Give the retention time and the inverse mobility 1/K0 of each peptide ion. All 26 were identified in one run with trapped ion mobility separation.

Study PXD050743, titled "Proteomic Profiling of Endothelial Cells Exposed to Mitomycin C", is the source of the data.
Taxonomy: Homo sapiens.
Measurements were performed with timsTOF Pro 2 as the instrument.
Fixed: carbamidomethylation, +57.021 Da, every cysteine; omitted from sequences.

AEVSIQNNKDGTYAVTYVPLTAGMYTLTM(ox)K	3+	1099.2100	53.5	1.319
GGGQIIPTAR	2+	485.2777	16.2	0.809
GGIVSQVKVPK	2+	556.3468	18.6	0.908
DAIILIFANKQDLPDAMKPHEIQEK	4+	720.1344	50.3	0.975
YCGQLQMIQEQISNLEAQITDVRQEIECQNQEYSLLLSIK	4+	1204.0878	64.0	1.187
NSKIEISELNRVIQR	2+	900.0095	30.5	1.173
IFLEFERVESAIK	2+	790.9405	47.9	1.069
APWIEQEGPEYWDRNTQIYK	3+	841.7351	41.7	0.973
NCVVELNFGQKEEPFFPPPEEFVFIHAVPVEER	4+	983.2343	60.5	1.127
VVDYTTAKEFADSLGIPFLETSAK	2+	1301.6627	60.4	1.431
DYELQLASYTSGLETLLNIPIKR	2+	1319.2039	62.4	1.458
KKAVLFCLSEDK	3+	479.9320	21.6	0.748
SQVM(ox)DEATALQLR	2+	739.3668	25.1	1.028
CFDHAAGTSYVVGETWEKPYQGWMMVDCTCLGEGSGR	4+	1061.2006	51.8	1.131
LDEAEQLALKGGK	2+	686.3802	17.7	1.008
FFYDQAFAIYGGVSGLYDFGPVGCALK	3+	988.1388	62.4	1.181
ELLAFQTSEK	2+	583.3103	28.9	0.912
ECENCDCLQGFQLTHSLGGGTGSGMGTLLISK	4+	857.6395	52.1	1.103
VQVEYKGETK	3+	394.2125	8.4	0.720
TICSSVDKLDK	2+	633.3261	13.6	0.970
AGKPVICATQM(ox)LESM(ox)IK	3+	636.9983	30.4	0.900
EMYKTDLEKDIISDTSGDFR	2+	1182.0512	38.9	1.269
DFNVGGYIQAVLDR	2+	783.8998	60.7	1.050
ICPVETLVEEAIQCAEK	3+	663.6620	61.7	0.921
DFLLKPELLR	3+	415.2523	47.4	0.770
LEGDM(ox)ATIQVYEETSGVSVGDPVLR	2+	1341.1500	47.5	1.324